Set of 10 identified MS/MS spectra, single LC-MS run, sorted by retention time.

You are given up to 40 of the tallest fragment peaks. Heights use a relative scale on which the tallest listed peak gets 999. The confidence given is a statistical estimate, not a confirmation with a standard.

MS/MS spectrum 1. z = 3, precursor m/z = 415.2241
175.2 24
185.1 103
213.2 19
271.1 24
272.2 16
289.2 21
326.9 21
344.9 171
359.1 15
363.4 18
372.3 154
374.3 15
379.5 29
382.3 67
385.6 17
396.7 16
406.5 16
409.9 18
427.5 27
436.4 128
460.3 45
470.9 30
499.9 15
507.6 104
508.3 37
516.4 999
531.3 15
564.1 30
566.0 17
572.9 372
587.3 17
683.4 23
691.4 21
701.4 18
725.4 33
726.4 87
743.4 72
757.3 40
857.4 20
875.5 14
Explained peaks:
ion	m/z
y1 +R	175.2
y3 +RE	460.3
y6 +PAD	743.4
y6^2	372.3
y7^2 +K	436.4
y8^2 +C[Carbamidomethyl]	516.4
y8^3	344.9
y9^2 +I	572.9
y9^3	382.3
b8^2	470.9
y6-H2O	725.4
y6-NH3	726.4
y8-H2O^2	507.6
a2	185.1
Potential peptides:
1. VIC[Carbamidomethyl]KPADRER (prob. 99%)
Calculated mass: 1242.6503 Da
Share of listed intensity explained: 82%

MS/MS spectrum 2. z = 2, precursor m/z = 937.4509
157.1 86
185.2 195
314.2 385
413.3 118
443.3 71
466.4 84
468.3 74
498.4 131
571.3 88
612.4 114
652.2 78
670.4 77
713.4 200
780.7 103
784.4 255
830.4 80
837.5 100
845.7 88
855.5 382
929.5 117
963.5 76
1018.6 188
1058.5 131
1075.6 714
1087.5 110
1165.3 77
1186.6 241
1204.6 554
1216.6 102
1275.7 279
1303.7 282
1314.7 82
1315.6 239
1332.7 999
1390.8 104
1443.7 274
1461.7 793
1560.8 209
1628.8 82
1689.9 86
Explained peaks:
ion	m/z
y4	498.4
y5 +N	612.4
y6 +T	713.4
y7 +A	784.4
y8 +A	855.5
y9 +Y	1018.6
y10 +G	1075.6
y11 +E	1204.6
y12 +A	1275.7
y13 +G	1332.7
y14 +E	1461.7
y15 +V	1560.8
y16 +E	1689.9
y16^2	845.7
b2 +AL	185.2
b3 +E	314.2
b4 +V	413.3
b7 +EGA	670.4
b16	1628.8
y8-H2O	837.5
y10-NH3	1058.5
y11-H2O	1186.6
y13-H2O	1314.7
y13-NH3	1315.6
y14-H2O	1443.7
a2	157.1
a6	571.3
Potential peptides:
1. ALEVEGAEGYAATNHDVK (prob. 99%)
Calculated mass: 1872.8854 Da
Share of listed intensity explained: 84%

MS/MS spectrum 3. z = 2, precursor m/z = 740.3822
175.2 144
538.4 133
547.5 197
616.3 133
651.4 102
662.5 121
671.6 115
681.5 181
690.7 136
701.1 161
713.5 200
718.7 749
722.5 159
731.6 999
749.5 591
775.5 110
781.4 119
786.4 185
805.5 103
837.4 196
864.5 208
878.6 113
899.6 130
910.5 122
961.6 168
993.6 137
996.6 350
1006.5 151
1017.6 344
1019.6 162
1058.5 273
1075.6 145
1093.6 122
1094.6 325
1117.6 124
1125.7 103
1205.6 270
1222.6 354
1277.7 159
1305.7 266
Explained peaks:
ion	m/z
y1 +R	175.2
y6	749.5
y7 +D	864.5
y8 +E	993.6
y9 +T	1094.6
y10 +Q	1222.6
b5	616.3
b7 +DF	878.6
b8 +Q	1006.5
b9 +S	1093.6
b11 +LV	1305.7
y10-NH3	1205.6
b6-H2O	713.5
b9-H2O	1075.6
a11	1277.7
prec-H2O^2	731.6
Potential peptides:
1. TRQTEDFQSLVR (prob. 99%)
Calculated mass: 1478.7478 Da
Share of listed intensity explained: 49%

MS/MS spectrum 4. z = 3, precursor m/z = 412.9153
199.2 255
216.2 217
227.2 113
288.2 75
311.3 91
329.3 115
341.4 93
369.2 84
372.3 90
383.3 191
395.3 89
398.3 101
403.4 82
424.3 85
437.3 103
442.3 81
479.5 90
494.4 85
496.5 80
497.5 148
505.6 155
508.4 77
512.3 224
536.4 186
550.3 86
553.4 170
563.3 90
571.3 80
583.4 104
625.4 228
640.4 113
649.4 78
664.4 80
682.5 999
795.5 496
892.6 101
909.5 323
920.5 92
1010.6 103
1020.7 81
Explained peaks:
ion	m/z
y3 +HVK	383.3
y4 +E	512.3
y5 +L	625.4
y6 +G	682.5
y7 +L	795.5
y7^2	398.3
y8 +N	909.5
y9 +T	1010.6
b2 +IL	227.2
b4 +TN	442.3
b9^2	496.5
y4-H2O	494.4
y6-H2O	664.4
y8-NH3	892.6
y10-H2O^2	553.4
b4-H2O	424.3
a2	199.2
Potential peptides:
1. ILTNLGLEHVK (prob. 99%)
Calculated mass: 1235.7238 Da
Share of listed intensity explained: 61%

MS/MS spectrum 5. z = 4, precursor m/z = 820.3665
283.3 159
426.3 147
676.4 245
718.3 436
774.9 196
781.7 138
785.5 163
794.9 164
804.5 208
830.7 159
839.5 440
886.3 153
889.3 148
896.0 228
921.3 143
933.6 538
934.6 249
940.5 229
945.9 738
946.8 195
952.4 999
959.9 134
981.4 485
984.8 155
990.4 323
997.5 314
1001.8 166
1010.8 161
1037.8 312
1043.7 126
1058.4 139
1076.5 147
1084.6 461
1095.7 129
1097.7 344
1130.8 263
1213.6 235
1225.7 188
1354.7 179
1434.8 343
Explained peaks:
ion	m/z
y6	676.4
y7 +Y	839.5
y8 +T	940.5
y9 +G	997.5
y10 +S	1084.6
y11 +E	1213.6
y18^2	1043.7
y26^3	990.4
b3 +M[Oxidation]YD	426.3
Potential peptides:
1. M[Oxidation]YDPEELDAIRDAKESWESGTYGETVDR (prob. 90%)
Calculated mass: 3277.4357 Da
Share of listed intensity explained: 24%

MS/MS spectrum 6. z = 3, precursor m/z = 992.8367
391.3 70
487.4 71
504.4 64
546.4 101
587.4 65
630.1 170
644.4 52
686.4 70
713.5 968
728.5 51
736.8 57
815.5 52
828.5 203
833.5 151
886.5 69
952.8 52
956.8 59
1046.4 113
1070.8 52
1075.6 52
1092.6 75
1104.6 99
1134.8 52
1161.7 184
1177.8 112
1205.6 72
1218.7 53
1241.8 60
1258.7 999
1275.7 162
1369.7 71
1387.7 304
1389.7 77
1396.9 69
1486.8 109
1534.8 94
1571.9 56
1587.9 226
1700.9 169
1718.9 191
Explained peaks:
ion	m/z
y5	487.4
y7 +PE	713.5
y8 +D	828.5
y10 +LY	1104.6
y11 +G	1161.7
y12 +P	1258.7
y13 +E	1387.7
y14 +V	1486.8
y15 +T	1587.9
y16 +I	1700.9
y20^2	1046.4
y27^2	1396.9
b7	644.4
b9 +LE	886.5
b12 +PGH	1177.8
b14 +VI	1389.7
b17 +TVE	1718.9
y12-NH3	1241.8
y13-H2O	1369.7
b14-H2O^2	686.4
b16-H2O	1571.9
y12^2 or b13-H2O^2	630.1
Potential peptides:
1. LASGGEELEPGHVITVEPGLYDPEVGGVR (prob. 99%)
Calculated mass: 2975.4876 Da
Share of listed intensity explained: 77%

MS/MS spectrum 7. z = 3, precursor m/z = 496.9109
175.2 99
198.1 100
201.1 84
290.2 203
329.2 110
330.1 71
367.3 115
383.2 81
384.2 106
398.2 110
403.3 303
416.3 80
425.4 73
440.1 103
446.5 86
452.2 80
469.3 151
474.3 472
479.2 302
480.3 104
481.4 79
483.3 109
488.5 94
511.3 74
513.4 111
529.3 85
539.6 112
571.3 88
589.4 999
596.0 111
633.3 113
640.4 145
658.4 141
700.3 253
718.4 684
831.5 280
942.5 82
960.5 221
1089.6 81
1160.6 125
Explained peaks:
ion	m/z
y1 +R	175.2
y2 +D	290.2
y3 +I	403.3
y4 +A	474.3
y5 +D	589.4
y6 +E	718.4
y7 +L	831.5
y7^2	416.3
y8 +E	960.5
y9 +E	1089.6
y10 +A	1160.6
b4	329.2
b6 +AE	529.3
b7 +E	658.4
y5-H2O	571.3
y6-H2O	700.3
b3-H2O	198.1
b6-H2O	511.3
b7-H2O	640.4
Potential peptides:
1. GSAIAEELEDAIDR (prob. 99%)
Calculated mass: 1487.7104 Da
Share of listed intensity explained: 67%

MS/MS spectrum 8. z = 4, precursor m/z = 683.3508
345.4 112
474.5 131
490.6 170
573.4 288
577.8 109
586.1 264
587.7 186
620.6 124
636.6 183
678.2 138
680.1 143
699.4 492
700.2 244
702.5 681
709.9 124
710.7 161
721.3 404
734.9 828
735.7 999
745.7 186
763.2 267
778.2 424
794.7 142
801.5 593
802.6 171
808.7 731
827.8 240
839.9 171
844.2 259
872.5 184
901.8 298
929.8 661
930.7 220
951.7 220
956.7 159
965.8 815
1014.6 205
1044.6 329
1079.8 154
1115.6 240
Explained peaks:
ion	m/z
y3 +GLR	345.4
y4 +E	474.5
y5 +V	573.4
y6 +E	702.5
y7 +V	801.5
y8 +A	872.5
y10 +DG	1044.6
y11 +A	1115.6
b10^2	586.1
b12^2 +IN	699.4
b13^2 +A	734.9
b13^3	490.6
b14^2 +F	808.7
b15^2 +A	844.2
b16^2 +D	901.8
b17^3 +G	620.6
b18^2 +A	965.8
b20^2 +VE	1079.8
b18-H2O^2	956.7
y9 or b17^2	929.8
y7+i	802.6
Potential peptides:
1. RVDTDRLQADINAFADGAVEVEGLR (prob. 99%)
Calculated mass: 2729.3733 Da
Share of listed intensity explained: 62%

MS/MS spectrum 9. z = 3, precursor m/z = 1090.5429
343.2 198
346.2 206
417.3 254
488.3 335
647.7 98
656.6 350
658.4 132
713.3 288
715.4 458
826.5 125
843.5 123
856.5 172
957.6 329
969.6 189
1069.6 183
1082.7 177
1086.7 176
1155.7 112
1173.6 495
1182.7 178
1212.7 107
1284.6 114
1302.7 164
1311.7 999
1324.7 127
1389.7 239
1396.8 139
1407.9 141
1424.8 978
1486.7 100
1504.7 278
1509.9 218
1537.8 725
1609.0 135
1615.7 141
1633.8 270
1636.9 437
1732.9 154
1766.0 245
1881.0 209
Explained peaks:
ion	m/z
y3 +AQK	346.2
y4 +A	417.3
y5 +A	488.3
y7 +GI	658.4
y8 +G	715.4
y9 +Q	843.5
y10 +N	957.6
y11 +E	1086.7
y12 +S	1173.6
y13 +E	1302.7
y14 +S	1389.7
y15 +D	1504.7
y16 +E	1633.8
y17 +V	1732.9
y27^2	1407.9
b3 +VNE	343.2
b10	1069.6
b11 +L	1182.7
b12 +E	1311.7
b12^2	656.6
b13 +I	1424.8
b13^2	713.3
b14 +I	1537.8
b15 +V	1636.9
b16 +E	1766.0
b17 +D	1881.0
y9-NH3	826.5
y13-H2O	1284.6
y15-H2O	1486.7
y16-H2O	1615.7
a13	1396.8
a14	1509.9
a15	1609.0
Potential peptides:
1. VNEIGIDGRDLEIIVEDSESENQGGIAAAQK (prob. 99%)
Calculated mass: 3268.6059 Da
Share of listed intensity explained: 91%

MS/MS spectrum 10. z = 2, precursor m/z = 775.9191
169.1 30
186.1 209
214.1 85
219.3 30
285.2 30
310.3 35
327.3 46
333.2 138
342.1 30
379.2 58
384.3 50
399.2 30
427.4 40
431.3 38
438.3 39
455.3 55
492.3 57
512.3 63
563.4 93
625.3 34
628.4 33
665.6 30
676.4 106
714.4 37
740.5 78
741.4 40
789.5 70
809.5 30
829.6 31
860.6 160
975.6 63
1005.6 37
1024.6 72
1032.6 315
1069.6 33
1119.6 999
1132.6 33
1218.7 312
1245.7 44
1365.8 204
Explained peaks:
ion	m/z
y3 +FGR	379.2
y4 +L	492.3
y5 +A	563.4
y6 +L	676.4
y7 +L	789.5
y8 +A	860.6
y9 +D	975.6
y10 +G	1032.6
y11 +S	1119.6
y12 +V	1218.7
y13 +F	1365.8
b2 +GQ	186.1
b3 +F	333.2
y2-H2O	214.1
b2-NH3	169.1
Potential peptides:
1. GQFVSGDALLALFGR (prob. 99%)
Calculated mass: 1549.8253 Da
Share of listed intensity explained: 74%

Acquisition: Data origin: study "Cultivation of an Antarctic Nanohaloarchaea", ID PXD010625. Sample conditions: run type: fraction series; organism: Candidatus Nanohaloarchaeum antarcticus with Halorubrum lacusprofundi (enrichment co-culture); material: cells (whole cell protein extract); extract: SDS-PAGE gel slice, in-gel trypsin digest; fraction: gel slice 52-95 kDa. For digestion, trypsin was used. Spectrometer: Orbitrap Fusion Lumos. Fragment m/z values are accurate only to about 0.5.